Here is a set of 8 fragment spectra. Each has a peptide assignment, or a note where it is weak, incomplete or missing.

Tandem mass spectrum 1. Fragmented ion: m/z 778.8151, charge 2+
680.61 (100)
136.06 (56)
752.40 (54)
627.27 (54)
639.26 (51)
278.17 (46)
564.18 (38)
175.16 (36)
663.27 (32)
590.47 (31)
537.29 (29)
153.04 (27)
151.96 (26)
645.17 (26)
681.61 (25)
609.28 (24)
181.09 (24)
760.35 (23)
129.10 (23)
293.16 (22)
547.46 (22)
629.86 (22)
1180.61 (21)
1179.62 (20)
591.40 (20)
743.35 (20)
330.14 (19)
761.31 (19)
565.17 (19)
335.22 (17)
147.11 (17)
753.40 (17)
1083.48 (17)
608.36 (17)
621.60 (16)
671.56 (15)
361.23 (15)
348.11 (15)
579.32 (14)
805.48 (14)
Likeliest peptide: no peptide assigned

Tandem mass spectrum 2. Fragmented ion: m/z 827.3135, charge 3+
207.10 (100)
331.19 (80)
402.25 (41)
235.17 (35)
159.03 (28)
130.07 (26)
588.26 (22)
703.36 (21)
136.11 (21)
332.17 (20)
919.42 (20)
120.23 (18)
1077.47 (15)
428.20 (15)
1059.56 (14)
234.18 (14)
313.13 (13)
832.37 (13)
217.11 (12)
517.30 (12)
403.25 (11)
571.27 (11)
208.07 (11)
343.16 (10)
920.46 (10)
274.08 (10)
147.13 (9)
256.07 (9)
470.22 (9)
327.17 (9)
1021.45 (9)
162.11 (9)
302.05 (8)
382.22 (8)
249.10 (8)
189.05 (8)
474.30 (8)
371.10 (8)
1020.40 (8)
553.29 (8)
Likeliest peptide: SFFTDGS[Phospho]LDS[Phospho]WGTSEDADAPSK
P(correct): 50%
Other possibilities: SFFT[Phospho]DGS[Phospho]LDSWGTSEDADAPSK - 25%; SFFT[Phospho]DGSLDS[Phospho]WGTSEDADAPSK - 15%
The fragments leave the site open.
Protein's organism: Mus musculus
Assigned peaks for the leading candidate: 147.13 y1+ | 234.18 y2+ | 331.19 y3+ | 402.25 y4+ | 517.30 y5+ | 588.26 y6+ | 703.36 y7+ | 832.37 y8+ | 919.42 y9+ | 1020.40 y10+ | 1077.47 y11+ | 235.17 b2+ | 382.22 b3+ | 130.07 y1-NH3+ | 313.13 y3-H2O+ | 571.27 y6-NH3+ | 207.10 a2+ | 217.11 b2-H2O+ or y2-NH3+ | 120.23 imm F | 159.03 imm W | 403.25 y4+ 13C | 920.46 y9+ 13C

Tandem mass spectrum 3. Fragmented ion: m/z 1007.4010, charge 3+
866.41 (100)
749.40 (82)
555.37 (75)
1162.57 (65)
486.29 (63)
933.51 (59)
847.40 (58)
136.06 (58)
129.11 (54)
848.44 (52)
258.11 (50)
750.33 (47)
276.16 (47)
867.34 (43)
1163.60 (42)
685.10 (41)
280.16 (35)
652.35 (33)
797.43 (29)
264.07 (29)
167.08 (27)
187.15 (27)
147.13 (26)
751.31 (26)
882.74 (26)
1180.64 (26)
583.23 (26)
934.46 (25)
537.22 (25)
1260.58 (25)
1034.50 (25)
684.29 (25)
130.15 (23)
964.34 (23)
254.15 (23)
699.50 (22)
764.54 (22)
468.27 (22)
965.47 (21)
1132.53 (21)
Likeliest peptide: DVS[Phospho]DERLS[Phospho]PAKS[Phospho]PSLS[Phospho]PSPPS[Phospho]PIEK
P(correct): 65%
Other possibilities: DVS[Phospho]DERLS[Phospho]PAKSPS[Phospho]LS[Phospho]PSPPS[Phospho]PIEK - 15%; DVS[Phospho]DERLS[Phospho]PAKS[Phospho]PS[Phospho]LSPSPPS[Phospho]PIEK - 5%; DVS[Phospho]DERLS[Phospho]PAKSPSLS[Phospho]PS[Phospho]PPS[Phospho]PIEK - 5%
The fragments leave the site open.
Protein's organism: Mus musculus
Assigned peaks for the leading candidate: 147.13 y1+ | 276.16 y2+ | 486.29 y4+ | 750.33 y6+ | 847.40 y7+ | 934.46 y8+ | 129.11 y1-H2O+ | 258.11 y2-H2O+ | 555.37 y5-H3PO4+ | 652.35 y6-H3PO4+ | 749.40 y7-H3PO4+ | 933.51 y9-H3PO4+ | 699.50 y13-H3PO4++ | 684.29 b6-H3PO4+ | 797.43 b7-H3PO4+ | 964.34 b8-H3PO4+ | 1132.53 b10-H3PO4+ | 1260.58 b11-H3PO4+ | 187.15 a2+ | 751.31 y6+ 13C

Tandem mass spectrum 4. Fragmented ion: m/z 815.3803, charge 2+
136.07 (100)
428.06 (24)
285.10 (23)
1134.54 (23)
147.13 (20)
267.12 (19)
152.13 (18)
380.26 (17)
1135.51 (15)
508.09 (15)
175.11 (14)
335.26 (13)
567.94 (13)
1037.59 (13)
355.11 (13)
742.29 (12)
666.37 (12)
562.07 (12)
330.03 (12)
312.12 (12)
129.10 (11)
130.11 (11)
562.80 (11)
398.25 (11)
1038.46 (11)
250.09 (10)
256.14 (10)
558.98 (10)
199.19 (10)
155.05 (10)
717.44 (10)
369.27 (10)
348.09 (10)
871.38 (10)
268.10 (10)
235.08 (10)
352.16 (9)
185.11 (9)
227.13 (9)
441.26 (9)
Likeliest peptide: no reliable match

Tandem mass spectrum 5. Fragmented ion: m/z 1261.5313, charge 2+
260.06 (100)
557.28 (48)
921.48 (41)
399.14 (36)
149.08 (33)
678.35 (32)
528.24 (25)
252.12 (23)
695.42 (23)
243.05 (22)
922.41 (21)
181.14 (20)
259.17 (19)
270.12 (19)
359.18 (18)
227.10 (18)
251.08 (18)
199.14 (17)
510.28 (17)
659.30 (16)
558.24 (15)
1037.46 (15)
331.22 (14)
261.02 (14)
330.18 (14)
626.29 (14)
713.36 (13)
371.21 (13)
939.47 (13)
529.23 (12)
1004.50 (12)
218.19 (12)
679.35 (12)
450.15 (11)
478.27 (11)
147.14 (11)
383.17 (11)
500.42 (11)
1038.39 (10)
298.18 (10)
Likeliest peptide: no peptide assigned

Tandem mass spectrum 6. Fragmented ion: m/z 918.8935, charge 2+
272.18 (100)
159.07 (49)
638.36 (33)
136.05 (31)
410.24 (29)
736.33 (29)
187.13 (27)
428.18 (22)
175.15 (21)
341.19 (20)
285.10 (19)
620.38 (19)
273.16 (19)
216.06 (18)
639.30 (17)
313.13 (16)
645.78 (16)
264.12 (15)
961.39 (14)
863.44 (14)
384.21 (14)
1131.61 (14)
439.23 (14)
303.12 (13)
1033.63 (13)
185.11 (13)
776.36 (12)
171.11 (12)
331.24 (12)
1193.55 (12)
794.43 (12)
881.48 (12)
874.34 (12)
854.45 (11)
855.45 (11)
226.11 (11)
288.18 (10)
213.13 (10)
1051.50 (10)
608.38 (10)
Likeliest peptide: none found

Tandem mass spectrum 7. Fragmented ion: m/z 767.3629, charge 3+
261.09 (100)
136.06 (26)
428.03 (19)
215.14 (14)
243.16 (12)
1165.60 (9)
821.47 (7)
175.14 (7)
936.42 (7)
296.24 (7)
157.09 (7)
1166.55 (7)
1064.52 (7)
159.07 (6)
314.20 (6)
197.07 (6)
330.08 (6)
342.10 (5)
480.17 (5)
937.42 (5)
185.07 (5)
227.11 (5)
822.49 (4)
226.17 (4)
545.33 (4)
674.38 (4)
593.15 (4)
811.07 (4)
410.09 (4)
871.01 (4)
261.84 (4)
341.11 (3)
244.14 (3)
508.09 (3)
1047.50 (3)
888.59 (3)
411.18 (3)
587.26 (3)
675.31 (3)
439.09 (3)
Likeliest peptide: ELALSS[Phospho]PEDLTQDFEELKR
P(correct): 80%
Other possibilities: ELALS[Phospho]SPEDLTQDFEELKR - 15%
The fragments leave the site open.
Protein's organism: Mus musculus
Assigned peaks for the leading candidate: 175.14 y1+ | 545.33 y4+ | 674.38 y5+ | 821.47 y6+ | 936.42 y7+ | 1064.52 y8+ | 1165.60 y9+ | 243.16 b2+ | 314.20 b3+ | 157.09 y1-H2O+ | 1047.50 y8-NH3+ | 888.59 y15-H3PO4++ | 296.24 b3-H2O+ | 215.14 a2+ | 822.49 y6+ 13C | 1166.55 y9+ 13C

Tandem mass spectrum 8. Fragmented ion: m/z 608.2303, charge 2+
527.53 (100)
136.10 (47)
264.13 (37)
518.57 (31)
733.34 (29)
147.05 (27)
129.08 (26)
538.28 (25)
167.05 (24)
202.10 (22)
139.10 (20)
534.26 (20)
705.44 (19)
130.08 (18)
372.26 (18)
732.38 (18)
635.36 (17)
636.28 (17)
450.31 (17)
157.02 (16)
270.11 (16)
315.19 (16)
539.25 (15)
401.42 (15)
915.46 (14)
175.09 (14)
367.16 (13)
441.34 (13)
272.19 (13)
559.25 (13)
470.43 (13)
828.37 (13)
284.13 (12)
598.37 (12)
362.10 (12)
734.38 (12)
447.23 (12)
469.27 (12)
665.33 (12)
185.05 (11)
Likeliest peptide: MSS[Phospho]PPPS[Phospho]PQK
P(correct): 80%
Other possibilities: MS[Phospho]SPPPS[Phospho]PQK - 20%
The fragments leave the site open.
Protein's organism: Mus musculus
Assigned peaks for the leading candidate: 147.05 y1+ | 372.26 y3+ | 539.25 y4+ | 636.28 y5+ | 733.34 y6+ | 129.08 y1-H2O+ | 441.34 y4-H3PO4+ | 538.28 y5-H3PO4+ | 635.36 y6-H3PO4+ | 732.38 y7-H3PO4+ | 450.31 y8-H3PO4++ | 559.25 prec-H3PO4++ | 734.38 y6+ 13C

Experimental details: The biological material was derived from Mus musculus. What were the spectra measured on? Orbitrap Fusion Lumos. Expect fragment mass errors of up to 0.5 m/z.